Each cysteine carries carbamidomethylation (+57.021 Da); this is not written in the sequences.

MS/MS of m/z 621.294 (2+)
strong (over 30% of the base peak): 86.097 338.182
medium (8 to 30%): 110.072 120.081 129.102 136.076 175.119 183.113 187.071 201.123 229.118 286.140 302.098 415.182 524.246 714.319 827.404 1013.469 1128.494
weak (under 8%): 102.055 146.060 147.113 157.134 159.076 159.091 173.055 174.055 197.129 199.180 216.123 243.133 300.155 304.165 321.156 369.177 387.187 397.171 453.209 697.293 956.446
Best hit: LDGELW(+3.99)ADYR
Probability: 90%
Calculated mass: 1240.5724 Da | Intensity explained: 86% | Cleavages seen: 9 of 9 | Protein: DUF177 domain-containing protein (Cthe_1027, A3DE80) | Location: 55-64 | Organism: Acetivibrio thermocellus | Observed mass: 1240.573 Da | Order taken from the database: none
Peak identities: [(86.10, "imm L/I"), (102.06, "imm E"), (136.08, "imm Y"), (159.08, "internal-GE-CO"), (159.09, "imm W"), (173.06, "internal-DG"), (175.12, "y1"), (187.07, "internal-GE"), (201.12, "a2"), (229.12, "b2"), (243.13, "internal-EL"), (286.14, "b3"), (300.16, "internal-GEL"), (302.10, "internal-DGE"), (304.17, "internal-LW(+3.99)"), (321.16, "y2-NH3"), (338.18, "y2"), (387.19, "a4"), (397.17, "b4-H2O"), (415.18, "b4"), (453.21, "y3"), (524.25, "y4"), (697.29, "y5-NH3"), (714.32, "y5"), (827.40, "y6"), (956.45, "y7"), (1013.47, "y8"), (1128.49, "y9")]

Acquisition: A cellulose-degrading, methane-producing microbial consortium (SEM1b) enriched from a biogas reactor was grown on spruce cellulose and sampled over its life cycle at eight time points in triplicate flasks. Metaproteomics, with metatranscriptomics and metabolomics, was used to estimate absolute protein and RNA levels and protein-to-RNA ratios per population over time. Sample conditions: organism: SEM1b microbial consortium (Ruminiclostridium thermocellum, Coprothermobacter proteolyticus, Methanothermobacter thermautotrophicus and others); material: cells from culture; medium: spruce cellulose medium; time: 13 h. Digested with trypsin. The peptide ions were fragmented by HCD; the mass spectrometer was Q Exactive.